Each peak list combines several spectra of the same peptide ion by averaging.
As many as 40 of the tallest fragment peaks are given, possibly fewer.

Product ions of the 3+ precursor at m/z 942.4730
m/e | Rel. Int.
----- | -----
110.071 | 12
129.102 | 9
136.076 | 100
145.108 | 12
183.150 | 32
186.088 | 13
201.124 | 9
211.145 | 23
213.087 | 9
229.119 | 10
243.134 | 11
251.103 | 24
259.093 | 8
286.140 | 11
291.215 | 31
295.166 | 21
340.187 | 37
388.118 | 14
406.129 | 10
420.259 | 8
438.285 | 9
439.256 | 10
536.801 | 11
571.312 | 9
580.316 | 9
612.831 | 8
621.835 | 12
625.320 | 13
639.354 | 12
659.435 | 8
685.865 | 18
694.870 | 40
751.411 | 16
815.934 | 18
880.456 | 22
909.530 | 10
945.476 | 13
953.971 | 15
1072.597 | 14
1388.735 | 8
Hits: {"[+144.1021]-K[+144.1021]IESYYSTQIEEM[+15.9949]PLEVADYL": "99%"}
Calculated mass: 2824.3972 Da
Share of listed intensity explained: 80%
What each peak is:
imm(Y)	136.076
tag ion	145.108
internal PL-CO	183.150
internal EV-CO	201.124
internal PL	211.145
internal EV	229.119
internal IE	243.134
internal SY	251.103
internal EE	259.093
internal VAD	286.140
y2	295.166
internal PLE	340.187
internal EEM[+15.9949]-H2O	388.118
internal EEM[+15.9949]	406.129
internal PLEV	439.256
b6++	536.801
b7-H2O++	571.312
b8-H2O++	621.835
internal PLEVAD	625.320
b3	659.435
b9-H2O++	685.865
b9++	694.870
b10++	751.411
b11++	815.934
b12++	880.456
b5	909.530
b13++	953.971
b6	1072.597
b9	1388.735

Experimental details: Taxonomy: Plasmodium falciparum. Fragmented using HCD.